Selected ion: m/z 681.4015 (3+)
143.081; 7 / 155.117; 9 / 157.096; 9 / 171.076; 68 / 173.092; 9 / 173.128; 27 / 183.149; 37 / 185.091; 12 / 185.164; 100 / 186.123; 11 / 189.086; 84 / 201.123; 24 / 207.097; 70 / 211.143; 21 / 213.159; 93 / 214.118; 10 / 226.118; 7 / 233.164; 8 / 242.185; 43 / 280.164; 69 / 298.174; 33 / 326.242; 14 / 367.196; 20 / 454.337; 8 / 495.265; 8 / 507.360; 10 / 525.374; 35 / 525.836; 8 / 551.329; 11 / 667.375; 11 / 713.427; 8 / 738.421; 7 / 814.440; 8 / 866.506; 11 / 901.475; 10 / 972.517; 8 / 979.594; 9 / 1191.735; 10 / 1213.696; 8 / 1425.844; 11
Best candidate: LVLKAPDKNVIFSPLSIST
Probability: 90%
Modifications: none; Formula: C95H160N22O27; Source protein: Alpha-1-antichymotrypsin (SERPINA3, P01011); Protein positions: 64-82; Species: Homo sapiens; Precursor neutral mass: 2041.183 Da; Order not shown by the fragments: L1-V2, P6-N9, V10-I11, F12-S13, P14-I17, S18-T19
Fragment assignments: y2 = 207.097, b2 = 213.159, b3 = 326.242, b4 = 454.337, b5 = 525.374, b9 = 979.594, b11 = 1191.735, b13 = 1425.844, b13^2 = 713.427, y2-H2O = 189.086, b5-H2O = 507.360, a2 = 185.164, internal-SP-CO = 157.096, internal-LS-CO = 173.128, internal-PL-CO = 183.149, internal-SP = 185.091, internal-NV-CO = 186.123, internal-LS = 201.123, internal-PL = 211.143, internal-NV = 214.118, internal-LK = 242.185, internal-SPL-H2O = 280.164, internal-SPL = 298.174, internal-PDKNVI = 667.375

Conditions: Taxonomy: Homo sapiens. The sample: material: urine; method: CE-MS/MS, Orbitrap Velos, positive mode, HCD. Which protease was used? None; the peptides were measured undigested.